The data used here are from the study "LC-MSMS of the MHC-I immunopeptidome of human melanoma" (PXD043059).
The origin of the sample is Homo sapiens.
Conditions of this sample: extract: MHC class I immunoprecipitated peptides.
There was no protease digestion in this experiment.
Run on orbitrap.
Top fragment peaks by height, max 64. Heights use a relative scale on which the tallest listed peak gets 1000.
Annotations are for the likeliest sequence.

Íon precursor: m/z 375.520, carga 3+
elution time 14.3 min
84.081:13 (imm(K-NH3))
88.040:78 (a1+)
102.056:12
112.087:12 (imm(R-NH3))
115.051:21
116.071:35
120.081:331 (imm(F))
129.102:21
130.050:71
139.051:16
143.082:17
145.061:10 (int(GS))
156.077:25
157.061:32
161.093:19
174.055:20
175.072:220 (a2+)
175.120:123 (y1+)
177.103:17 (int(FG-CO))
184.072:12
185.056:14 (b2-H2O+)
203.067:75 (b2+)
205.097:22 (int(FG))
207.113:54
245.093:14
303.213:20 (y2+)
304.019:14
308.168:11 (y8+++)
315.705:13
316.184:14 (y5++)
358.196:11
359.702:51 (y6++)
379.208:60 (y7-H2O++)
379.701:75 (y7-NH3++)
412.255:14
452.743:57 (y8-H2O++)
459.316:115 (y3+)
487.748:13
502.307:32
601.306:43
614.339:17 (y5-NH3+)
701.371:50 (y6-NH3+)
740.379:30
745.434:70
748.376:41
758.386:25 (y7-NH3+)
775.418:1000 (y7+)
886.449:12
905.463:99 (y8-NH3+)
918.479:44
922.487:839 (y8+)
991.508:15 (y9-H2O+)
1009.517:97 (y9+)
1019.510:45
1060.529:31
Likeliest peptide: DSFGSGDRKR, 99%
Mods: none
Monoisotopic mass: 1123.5370 Da
Explained intensity: 82%
Cleavages seen: 8 of 9
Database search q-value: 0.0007
Taxon: Homo sapiens
Measured neutral mass: 1123.538 Da
Residues the ladder does not order: G6-D7